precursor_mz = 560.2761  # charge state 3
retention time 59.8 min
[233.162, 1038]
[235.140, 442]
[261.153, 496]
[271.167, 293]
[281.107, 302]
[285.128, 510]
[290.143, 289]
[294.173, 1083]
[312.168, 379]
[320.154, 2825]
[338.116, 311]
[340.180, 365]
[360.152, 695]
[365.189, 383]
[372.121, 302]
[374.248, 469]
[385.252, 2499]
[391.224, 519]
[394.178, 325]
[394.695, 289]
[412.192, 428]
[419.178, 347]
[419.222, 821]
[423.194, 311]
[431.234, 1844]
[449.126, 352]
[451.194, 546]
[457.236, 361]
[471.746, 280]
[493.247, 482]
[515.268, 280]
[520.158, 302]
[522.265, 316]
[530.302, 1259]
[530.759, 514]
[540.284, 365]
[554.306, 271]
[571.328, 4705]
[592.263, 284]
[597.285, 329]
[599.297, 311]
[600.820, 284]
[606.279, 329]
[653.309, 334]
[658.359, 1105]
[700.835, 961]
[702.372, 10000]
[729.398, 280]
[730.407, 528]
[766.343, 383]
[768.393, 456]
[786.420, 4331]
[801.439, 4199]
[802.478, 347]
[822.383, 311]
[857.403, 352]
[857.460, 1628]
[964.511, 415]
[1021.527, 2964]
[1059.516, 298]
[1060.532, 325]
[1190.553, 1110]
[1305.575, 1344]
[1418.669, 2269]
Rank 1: FLLDMSDAGAQVHFK
Chance of being right: 99%
Modified residues: none; Elemental formula: C76H115N19O22S; Cleavages seen: 10 of 14; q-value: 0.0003; Observed mass: 1677.806 Da; Termini: one end was not made by the enzyme
Matched peaks:
ion	m/z
y7	786.420
y13	1418.669
y3	431.234
y8	857.460
y12	1305.575
y4	530.302
y11	1190.553
y5	658.359
a2	233.162
y13-18(2+)	700.835
b3	374.248
int(QVH)	365.189
y12(2+)	653.309
b7	822.383
y10	1059.516
y6	729.398

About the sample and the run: Digestion enzyme: trypsin.